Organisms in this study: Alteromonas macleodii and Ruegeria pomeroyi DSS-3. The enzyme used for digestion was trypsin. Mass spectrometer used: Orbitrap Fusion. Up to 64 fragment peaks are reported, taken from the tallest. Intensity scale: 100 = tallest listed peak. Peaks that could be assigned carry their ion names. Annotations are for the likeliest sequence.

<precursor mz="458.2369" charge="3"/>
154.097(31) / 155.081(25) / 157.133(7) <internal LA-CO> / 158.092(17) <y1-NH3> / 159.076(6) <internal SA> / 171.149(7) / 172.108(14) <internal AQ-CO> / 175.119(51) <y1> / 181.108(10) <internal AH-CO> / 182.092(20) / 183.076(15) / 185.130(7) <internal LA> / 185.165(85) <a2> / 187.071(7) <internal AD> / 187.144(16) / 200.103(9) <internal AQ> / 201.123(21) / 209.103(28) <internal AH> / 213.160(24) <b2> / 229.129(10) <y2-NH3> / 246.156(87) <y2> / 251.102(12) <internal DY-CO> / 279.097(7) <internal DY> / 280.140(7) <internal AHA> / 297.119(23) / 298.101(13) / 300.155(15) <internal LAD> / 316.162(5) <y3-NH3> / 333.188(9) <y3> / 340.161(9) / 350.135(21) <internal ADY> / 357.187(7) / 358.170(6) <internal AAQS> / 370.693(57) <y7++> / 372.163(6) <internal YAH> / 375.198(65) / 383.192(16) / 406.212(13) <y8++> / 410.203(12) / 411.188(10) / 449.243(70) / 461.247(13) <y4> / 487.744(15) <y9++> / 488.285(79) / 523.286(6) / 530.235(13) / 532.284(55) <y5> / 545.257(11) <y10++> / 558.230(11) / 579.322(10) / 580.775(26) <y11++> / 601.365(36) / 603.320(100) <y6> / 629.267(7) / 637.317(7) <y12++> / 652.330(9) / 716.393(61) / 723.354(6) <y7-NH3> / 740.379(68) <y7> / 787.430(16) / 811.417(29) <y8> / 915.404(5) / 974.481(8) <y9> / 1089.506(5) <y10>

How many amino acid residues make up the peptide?
13 residues long.

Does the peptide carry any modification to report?
No, nothing to report.

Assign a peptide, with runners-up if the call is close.
VLADYAHAAQSAR
Reliability: 99%